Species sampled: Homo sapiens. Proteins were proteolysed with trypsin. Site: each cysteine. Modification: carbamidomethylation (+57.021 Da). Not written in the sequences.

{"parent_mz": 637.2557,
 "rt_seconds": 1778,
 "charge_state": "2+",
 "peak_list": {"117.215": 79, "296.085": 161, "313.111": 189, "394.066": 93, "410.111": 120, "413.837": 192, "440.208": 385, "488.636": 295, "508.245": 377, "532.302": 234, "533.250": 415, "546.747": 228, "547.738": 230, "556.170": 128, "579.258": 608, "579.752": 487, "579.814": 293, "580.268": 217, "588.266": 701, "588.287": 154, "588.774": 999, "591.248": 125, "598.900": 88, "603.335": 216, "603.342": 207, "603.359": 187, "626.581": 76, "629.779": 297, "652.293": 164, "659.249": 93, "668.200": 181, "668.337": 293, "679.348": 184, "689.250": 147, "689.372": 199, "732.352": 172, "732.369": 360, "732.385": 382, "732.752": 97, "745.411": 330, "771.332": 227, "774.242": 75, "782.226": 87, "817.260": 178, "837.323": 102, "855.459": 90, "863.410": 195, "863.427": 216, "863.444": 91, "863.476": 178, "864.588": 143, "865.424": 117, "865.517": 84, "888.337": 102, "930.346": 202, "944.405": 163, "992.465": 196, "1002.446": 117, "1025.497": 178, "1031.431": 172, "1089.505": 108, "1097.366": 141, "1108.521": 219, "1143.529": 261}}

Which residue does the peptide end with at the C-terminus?
Lysine, symbol K.

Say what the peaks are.
313.11 [b3-H3PO4], 394.07 [b3-NH3], 588.27 [precursor-H3PO4(2+)], 603.34 [y5], 732.39 [y6], 817.26 [b7-H3PO4], 863.41 [y7], 930.35 [b8-H3PO4], 992.47 [y8]

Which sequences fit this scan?
#1 S(+79.97)NEMEEDLVK, probability 0.99

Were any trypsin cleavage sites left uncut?
Missed sites: 0.

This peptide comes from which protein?
Kinesin-like protein KIF20B (KIF20B, Q96Q89), residues 1658 to 1667.

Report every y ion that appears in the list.
y5, y6, y7 and y8.

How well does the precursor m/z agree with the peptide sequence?
Using the theoretical m/z of 637.2545, one obtains an error of +1.8 ppm.